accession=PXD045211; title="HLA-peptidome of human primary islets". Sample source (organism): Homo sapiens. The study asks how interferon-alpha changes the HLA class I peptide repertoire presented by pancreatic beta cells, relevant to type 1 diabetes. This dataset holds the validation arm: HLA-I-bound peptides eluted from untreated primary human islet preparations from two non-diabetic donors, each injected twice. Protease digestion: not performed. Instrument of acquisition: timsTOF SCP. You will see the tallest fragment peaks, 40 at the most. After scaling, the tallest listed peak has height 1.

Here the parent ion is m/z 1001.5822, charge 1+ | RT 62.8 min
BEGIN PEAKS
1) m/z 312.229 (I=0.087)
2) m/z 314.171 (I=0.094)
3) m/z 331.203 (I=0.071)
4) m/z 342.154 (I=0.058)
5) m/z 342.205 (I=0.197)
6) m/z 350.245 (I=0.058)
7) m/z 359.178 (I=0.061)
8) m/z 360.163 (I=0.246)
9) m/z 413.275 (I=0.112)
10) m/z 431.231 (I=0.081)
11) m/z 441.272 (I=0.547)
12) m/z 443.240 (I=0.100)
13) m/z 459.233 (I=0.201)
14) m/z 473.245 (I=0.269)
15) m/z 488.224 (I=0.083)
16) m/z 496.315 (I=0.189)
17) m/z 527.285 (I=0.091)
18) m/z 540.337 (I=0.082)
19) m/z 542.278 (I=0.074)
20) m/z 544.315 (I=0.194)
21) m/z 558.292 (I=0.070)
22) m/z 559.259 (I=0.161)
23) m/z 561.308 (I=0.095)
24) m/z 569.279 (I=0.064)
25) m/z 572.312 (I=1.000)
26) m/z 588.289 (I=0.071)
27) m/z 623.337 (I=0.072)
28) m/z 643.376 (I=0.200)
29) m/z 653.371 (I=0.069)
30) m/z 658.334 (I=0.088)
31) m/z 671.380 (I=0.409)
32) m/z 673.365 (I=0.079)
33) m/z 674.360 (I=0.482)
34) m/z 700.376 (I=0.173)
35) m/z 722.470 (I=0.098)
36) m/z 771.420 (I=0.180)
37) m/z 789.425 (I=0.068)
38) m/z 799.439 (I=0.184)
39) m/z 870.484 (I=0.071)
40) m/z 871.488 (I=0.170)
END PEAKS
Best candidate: VLVEMVQAL [99%]
Mods: none
Molecular formula: C45H80N10O13S
Backbone bonds with an ion: 7 of 8
Protein match: Serine palmitoyltransferase 1 (SPTLC1, O15269)
Residues: 9-17
Neutral mass: 1000.575 Da
Order not fixed by the main ion series: V1-L2
Peak labels:
BEGIN PEAKS
1) m/z 312.229 (I=0.087) [b3]
2) m/z 314.171 (I=0.094) [n/a]
3) m/z 331.203 (I=0.071) [y3]
4) m/z 342.154 (I=0.058) [int VEM-18]
5) m/z 342.205 (I=0.197) [int LVE]
6) m/z 350.245 (I=0.058) [n/a]
7) m/z 359.178 (I=0.061) [int MVQ]
8) m/z 360.163 (I=0.246) [int VEM]
9) m/z 413.275 (I=0.112) [a4]
10) m/z 431.231 (I=0.081) [n/a]
11) m/z 441.272 (I=0.547) [b4]
12) m/z 443.240 (I=0.100) [n/a]
13) m/z 459.233 (I=0.201) [int VEMV]
14) m/z 473.245 (I=0.269) [int LVEM]
15) m/z 488.224 (I=0.083) [int EMVQ]
16) m/z 496.315 (I=0.189) [n/a]
17) m/z 527.285 (I=0.091) [n/a]
18) m/z 540.337 (I=0.082) [n/a]
19) m/z 542.278 (I=0.074) [n/a]
20) m/z 544.315 (I=0.194) [a5]
21) m/z 558.292 (I=0.070) [n/a]
22) m/z 559.259 (I=0.161) [n/a]
23) m/z 561.308 (I=0.095) [y5]
24) m/z 569.279 (I=0.064) [n/a]
25) m/z 572.312 (I=1.000) [b5]
26) m/z 588.289 (I=0.071) [n/a]
27) m/z 623.337 (I=0.072) [n/a]
28) m/z 643.376 (I=0.200) [n/a]
29) m/z 653.371 (I=0.069) [b6-18]
30) m/z 658.334 (I=0.088) [n/a]
31) m/z 671.380 (I=0.409) [b6]
32) m/z 673.365 (I=0.079) [n/a]
33) m/z 674.360 (I=0.482) [n/a]
34) m/z 700.376 (I=0.173) [n/a]
35) m/z 722.470 (I=0.098) [n/a]
36) m/z 771.420 (I=0.180) [n/a]
37) m/z 789.425 (I=0.068) [y7]
38) m/z 799.439 (I=0.184) [b7]
39) m/z 870.484 (I=0.071) [b8]
40) m/z 871.488 (I=0.170) [n/a]
END PEAKS